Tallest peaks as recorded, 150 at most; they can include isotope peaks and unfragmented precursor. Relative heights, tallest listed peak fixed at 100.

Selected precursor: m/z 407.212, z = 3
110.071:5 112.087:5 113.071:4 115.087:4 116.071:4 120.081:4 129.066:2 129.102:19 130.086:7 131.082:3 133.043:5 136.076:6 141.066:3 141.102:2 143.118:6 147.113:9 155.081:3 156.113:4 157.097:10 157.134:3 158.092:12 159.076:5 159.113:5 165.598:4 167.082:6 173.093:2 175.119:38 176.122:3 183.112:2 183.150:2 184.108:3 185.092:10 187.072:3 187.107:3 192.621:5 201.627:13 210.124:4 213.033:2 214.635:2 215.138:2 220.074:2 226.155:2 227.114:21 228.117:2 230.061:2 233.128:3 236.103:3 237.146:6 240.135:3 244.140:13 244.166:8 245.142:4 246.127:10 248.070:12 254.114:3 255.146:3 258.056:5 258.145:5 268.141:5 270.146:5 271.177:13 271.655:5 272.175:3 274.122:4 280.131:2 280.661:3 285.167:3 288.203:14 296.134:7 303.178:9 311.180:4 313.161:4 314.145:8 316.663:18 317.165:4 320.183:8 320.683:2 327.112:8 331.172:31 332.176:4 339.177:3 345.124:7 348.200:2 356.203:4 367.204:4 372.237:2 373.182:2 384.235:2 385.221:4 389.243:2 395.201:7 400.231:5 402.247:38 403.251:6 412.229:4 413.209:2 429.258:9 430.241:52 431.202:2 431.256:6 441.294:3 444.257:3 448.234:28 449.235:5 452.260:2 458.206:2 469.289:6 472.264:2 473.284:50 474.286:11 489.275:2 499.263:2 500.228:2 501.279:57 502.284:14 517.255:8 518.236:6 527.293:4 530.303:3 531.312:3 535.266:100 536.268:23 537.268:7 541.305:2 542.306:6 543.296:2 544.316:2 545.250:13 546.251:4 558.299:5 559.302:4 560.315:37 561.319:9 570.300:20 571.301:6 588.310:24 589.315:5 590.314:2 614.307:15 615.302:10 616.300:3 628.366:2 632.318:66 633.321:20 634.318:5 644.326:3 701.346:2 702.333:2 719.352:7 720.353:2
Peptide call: SRSVASPSC[+57.0215]LR (confidence 99%)
Elemental formula: C48H86N18O17S
Monoisotopic mass: 1218.6139 Da
Matched intensity: 72%
Cleavages seen: 9 of 10
Residues the ladder does not order: S1-R2
What each peak is:
| m/z | ion |
|---|---|
| 112.09 | imm. R-NH3 |
| 131.08 | internal-AS-CO |
| 133.04 | imm. C(cam) |
| 141.07 | internal-AS-H2O |
| 157.10 | internal-SP-CO |
| 158.09 | y1-NH3 |
| 159.08 | internal-AS |
| 159.11 | internal-SV-CO |
| 167.08 | internal-SP-H2O |
| 175.12 | y1 |
| 176.12 | y1 isotope |
| 185.09 | internal-SP |
| 187.11 | internal-SV |
| 220.07 | internal-SC[+57.0215]-CO |
| 227.11 | b2-NH3 |
| 228.12 | b2-NH3 isotope |
| 230.06 | internal-SC[+57.0215]-H2O |
| 240.14 | internal-SVA-H2O |
| 244.14 | b2 |
| 245.14 | b2 isotope |
| 246.13 | internal-C[+57.0215]L-CO |
| 248.07 | internal-SC[+57.0215] |
| 258.15 | internal-SVA |
| 271.18 | y2-NH3 |
| 274.12 | internal-C[+57.0215]L |
| 288.20 | y2 |
| 303.18 | a3 |
| 313.16 | b3-H2O |
| 314.15 | b3-NH3 |
| 316.66 | y5^2+ |
| 317.17 | y5^2+ isotope |
| 327.11 | internal-PSC[+57.0215]-H2O |
| 331.17 | b3 |
| 332.18 | b3 isotope |
| 345.12 | internal-PSC[+57.0215] |
| 402.25 | a4 |
| 403.25 | a4 isotope |
| 412.23 | b4-H2O |
| 430.24 | b4 |
| 448.23 | y3 |
| 449.24 | y3 isotope |
| 458.21 | b9-NH3^2+ |
| 473.28 | a5 |
| 474.29 | a5 isotope |
| 501.28 | b5 |
| 502.28 | b5 isotope |
| 517.26 | y4-H2O |
| 518.24 | y4-NH3 |
| 535.27 | y4 |
| 536.27 | y4 isotope |
| 537.27 | y4 2nd isotope |
| 560.32 | a6 |
| 561.32 | a6 isotope |
| 570.30 | b6-H2O |
| 571.30 | b6-H2O isotope |
| 588.31 | b6 |
| 589.32 | b6 isotope |
| 590.31 | b6 2nd isotope |
| 614.31 | y5-H2O |
| 632.32 | y5 |
| 633.32 | y5 isotope |
| 701.35 | y6-H2O |
| 719.35 | y6 |
| 720.35 | y6 isotope |

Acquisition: Sample conditions: run type: standard. The data were collected using HCD fragmentation. No biological sample was used; the peptides were synthesised.